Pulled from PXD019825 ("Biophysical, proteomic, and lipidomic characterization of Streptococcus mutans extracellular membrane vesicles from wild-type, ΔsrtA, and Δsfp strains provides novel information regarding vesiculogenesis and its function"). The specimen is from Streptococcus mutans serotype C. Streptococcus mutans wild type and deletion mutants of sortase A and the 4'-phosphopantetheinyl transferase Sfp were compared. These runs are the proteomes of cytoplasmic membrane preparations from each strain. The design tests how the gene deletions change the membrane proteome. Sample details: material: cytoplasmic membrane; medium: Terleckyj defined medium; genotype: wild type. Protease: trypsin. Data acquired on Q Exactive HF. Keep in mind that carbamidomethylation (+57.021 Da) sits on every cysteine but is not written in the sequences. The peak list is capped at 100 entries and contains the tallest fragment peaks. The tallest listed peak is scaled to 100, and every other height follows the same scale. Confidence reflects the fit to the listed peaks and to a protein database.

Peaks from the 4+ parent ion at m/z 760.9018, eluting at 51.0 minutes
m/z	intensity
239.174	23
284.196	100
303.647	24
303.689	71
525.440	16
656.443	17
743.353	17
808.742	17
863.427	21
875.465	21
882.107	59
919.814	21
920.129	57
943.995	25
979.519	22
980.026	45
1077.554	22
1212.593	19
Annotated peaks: b3 (284.196) | y6 (656.443) | y23^3 (808.742) | y16^2 (875.465) | y25^3 (882.107) | y26^3 (919.814) | y17^2 (943.995) | y18^2 (979.519) | y18^2 M+1 (980.026) | y23^2 (1212.593)
Peptide: IAVIGYGSQGHAHAQNLRDSGHDVIIGVR
Estimated confidence: 90%
Other possibilities: none close
Precursor mass error: +1.0 ppm; Bond coverage: 7 of 28; Species: Streptococcus mutans